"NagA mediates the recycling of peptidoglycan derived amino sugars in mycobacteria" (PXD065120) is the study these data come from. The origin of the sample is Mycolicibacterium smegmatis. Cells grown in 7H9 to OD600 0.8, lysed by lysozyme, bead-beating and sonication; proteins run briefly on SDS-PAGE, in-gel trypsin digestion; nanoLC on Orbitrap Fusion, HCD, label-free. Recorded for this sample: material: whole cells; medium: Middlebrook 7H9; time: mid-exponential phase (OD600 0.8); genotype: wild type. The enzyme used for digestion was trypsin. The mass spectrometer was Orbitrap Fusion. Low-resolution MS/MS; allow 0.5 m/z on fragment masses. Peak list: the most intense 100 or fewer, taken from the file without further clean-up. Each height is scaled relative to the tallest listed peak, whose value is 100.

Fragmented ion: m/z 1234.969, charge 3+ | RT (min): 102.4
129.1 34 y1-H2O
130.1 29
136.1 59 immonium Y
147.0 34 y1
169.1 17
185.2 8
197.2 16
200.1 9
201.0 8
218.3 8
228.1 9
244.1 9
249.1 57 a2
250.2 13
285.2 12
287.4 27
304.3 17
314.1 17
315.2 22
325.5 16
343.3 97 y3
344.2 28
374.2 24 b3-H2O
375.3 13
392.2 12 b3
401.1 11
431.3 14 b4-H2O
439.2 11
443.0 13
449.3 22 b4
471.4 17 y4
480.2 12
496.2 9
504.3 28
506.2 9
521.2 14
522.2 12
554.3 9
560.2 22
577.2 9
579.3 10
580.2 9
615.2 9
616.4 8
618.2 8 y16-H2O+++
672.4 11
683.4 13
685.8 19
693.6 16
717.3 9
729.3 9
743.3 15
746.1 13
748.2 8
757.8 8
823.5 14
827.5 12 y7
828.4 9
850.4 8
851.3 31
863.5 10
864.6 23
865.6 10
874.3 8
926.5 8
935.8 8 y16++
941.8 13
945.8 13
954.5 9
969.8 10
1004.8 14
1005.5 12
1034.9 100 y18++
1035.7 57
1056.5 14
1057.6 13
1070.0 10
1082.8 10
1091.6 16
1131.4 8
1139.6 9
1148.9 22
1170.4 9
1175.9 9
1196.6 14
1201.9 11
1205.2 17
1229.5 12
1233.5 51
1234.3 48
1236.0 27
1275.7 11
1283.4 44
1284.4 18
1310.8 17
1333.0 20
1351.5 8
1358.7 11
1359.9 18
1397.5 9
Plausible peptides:
1. YLDGMSDEEVVGLNIPTGIPLRYDLDENLKPVK, fairly confident
Modified residues: none; Intensity explained: 28%; Backbone bonds with an ion: 8 of 32; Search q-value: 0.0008; Protein: 2,3-bisphosphoglycerate-dependent phosphoglycerate mutase (gpmA, A0QR00); Protein positions: 190-222; Precursor neutral mass: 3701.885 Da